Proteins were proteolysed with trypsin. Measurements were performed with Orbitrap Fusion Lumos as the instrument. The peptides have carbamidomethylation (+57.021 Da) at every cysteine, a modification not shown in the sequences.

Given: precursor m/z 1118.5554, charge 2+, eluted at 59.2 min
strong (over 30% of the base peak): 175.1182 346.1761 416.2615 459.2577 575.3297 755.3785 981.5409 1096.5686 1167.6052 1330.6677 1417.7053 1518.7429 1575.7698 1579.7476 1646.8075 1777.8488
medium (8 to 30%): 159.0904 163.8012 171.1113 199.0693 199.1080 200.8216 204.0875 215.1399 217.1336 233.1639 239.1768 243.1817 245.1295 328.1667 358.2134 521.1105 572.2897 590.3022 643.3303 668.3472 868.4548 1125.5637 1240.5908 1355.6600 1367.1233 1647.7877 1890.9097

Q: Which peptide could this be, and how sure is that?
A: TPFLMAGTSYADLLSHDIQR, confident

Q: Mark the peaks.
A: y1 +R at 175.1182, y3 +IQ at 416.2615, y5 +HD at 668.3472, y6 +S at 755.3785, y7 +L at 868.4548, y8 +L at 981.5409, y9 +D at 1096.5686, y10 +A at 1167.6052, y11 +Y at 1330.6677, y12 +S at 1417.7053, y13 +T at 1518.7429, y14 +G at 1575.7698, y15 +A at 1646.8075, y16 +M at 1777.8488, y17 +L at 1890.9097, b2 +TP at 199.1080, b3 +F at 346.1761, b4 +L at 459.2577, b5 +M at 590.3022, b3-H2O at 328.1667, b5-H2O at 572.2897, b6-H2O at 643.3303, a2 at 171.1113, PF-CO internal at 217.1336, PF internal at 245.1295, PFL internal at 358.2134

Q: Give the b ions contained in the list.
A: b2, b3, b4 and b5.

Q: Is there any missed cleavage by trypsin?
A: None present.

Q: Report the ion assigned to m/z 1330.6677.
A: The peak at m/z 1330.6677 comes from y11, that is, the last 11 residues (YADLLSHDIQR), charge 1+.